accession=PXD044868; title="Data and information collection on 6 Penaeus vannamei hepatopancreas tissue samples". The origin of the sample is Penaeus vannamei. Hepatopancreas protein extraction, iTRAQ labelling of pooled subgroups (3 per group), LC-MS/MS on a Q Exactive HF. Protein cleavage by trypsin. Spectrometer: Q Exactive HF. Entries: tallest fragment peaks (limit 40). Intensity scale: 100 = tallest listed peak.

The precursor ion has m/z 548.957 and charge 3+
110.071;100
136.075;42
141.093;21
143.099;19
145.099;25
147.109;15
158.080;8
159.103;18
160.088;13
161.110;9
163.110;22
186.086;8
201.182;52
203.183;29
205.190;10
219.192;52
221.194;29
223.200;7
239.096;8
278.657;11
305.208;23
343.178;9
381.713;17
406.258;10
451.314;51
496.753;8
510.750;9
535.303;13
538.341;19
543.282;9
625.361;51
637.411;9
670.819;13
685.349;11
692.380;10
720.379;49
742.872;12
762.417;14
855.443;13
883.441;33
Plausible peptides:
1. (+304.21)-TEGQYHC(+71.04)K(+304.21) (prob. 90%)
Intensity explained: 51%
Bond coverage: 6 of 7
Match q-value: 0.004
Order not shown by the fragments: G3-Q4
Peak identities: 110.071 = immonium H, 136.075 = immonium Y, 186.086 = internal GQ, 305.208 = cleaved tag, 381.713 = y3^2, 406.258 = b1, 451.314 = y1, 510.750 = b6^2, 535.303 = b2, 543.282 = precursor-17^3, 625.361 = y2, 692.380 = a4, 720.379 = b4, 762.417 = y3, 855.443 = a5, 883.441 = b5